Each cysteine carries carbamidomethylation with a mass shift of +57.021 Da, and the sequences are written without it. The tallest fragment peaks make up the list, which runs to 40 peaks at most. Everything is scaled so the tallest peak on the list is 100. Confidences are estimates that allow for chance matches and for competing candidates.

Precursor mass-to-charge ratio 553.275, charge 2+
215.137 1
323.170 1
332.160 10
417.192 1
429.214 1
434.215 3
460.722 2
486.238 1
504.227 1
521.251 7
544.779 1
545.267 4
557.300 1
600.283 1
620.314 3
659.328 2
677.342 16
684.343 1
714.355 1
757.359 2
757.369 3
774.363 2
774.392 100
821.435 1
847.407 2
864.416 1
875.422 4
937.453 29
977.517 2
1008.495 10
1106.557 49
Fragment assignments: 774.392 y7, 332.160 b3 +ALM[+15.9949], 757.359 y7-NH3
Best candidate: ALM[+15.9949]AEGRGER
Posterior probability: 55%
Other possibilities: anything else, probability 45%
Measured neutral mass: 1104.535 Da

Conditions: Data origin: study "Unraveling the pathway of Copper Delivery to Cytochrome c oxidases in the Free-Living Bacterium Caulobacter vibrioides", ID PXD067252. The sample derives from Caulobacter vibrioides NA1000. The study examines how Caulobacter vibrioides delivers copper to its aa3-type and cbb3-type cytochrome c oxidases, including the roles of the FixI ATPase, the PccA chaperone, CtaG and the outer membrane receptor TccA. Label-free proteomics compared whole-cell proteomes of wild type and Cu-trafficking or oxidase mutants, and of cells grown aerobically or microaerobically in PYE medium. The sample: strain: NA1000; material: whole cells. Digestion of the proteins employed trypsin. For these measurements the instrument was timsTOF Pro.